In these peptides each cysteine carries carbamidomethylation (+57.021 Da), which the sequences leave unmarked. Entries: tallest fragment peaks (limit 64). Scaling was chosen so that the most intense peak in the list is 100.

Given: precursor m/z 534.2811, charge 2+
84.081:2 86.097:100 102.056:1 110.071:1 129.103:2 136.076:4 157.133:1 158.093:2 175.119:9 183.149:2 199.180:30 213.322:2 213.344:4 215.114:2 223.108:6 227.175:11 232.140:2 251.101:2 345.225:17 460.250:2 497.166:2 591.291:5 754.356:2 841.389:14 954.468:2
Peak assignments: 175.12 y1 +R, 232.14 y2 +G, 345.23 y3 +I, 460.25 y4 +D, 591.29 y5 +M, 754.36 y6 +Y, 841.39 y7 +S, 954.47 y8 +L, 227.18 b2 +IL, 158.09 y1-NH3, 215.11 y2-NH3, 199.18 a2, 223.11 internal SY-CO, 251.10 internal SY, 497.17 internal SYMD, 86.10 imm. L/I, 136.08 imm. Y
Likeliest peptide: ILSYMDIGR [99%]
Observed mass: 1066.548 Da | Order taken from the database: none

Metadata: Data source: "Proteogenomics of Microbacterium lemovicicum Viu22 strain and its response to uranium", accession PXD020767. In terms of species, the sample is from Microbacterium sp. LEw-1055. Shotgun proteomics of the bacterium Microbacterium lemovicicum Viu22 exposed to 10 µM uranyl nitrate versus an untreated control, sampled at 30 min, 4 h and 24 h. Proteins were identified against a database derived from the strain's complete genome. Sample conditions: strain: Viu22. The protein sample was treated with trypsin for digestion. Spectra from Q Exactive HF.